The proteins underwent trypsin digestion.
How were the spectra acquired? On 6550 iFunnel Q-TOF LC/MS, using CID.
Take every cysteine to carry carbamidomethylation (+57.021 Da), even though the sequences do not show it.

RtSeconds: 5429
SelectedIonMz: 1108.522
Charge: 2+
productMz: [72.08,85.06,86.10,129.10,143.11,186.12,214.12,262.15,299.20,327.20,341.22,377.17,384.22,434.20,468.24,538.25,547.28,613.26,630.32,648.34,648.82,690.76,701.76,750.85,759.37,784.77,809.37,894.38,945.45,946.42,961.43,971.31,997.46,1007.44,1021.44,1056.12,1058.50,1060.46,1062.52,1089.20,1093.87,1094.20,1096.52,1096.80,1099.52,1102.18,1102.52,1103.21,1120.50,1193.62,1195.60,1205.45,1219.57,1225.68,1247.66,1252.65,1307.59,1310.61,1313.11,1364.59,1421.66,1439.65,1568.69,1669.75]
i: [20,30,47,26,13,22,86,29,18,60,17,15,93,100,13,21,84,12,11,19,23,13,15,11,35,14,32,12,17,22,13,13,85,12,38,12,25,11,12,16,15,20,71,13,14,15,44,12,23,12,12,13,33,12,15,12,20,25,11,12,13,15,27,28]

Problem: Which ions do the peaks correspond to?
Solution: 262.15 -> y2 +SR, 377.17 -> y3 +D, 434.20 -> y4 +G, 809.37 -> y7 +DFI, 997.46 -> y9 +ST, 1096.52 -> y10 +V, 1195.60 -> y11 +V, 1310.61 -> y12 +D, 1439.65 -> y13 +E, 1568.69 -> y14 +E, 1058.50 -> y19^2, 214.12 -> b2 +[Carbamyl]-GI, 327.20 -> b3 +L, 384.22 -> b4 +G, 547.28 -> b5 +Y, 648.34 -> b6 +T, 1021.44 -> b9 +EED, 1120.50 -> b10 +V, 1219.57 -> b11 +V, 1669.75 -> b15, 630.32 -> b6-H2O, 759.37 -> b7-H2O, 186.12 -> a2, 299.20 -> a3, 1099.52 -> p-H2O^2, 72.08 -> immonium V, 86.10 -> immonium L/I

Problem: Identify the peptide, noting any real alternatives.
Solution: [Carbamyl]-GILGYTEEDVVSTDFIGDSR
Estimated probability: 90%
Close rivals: n/a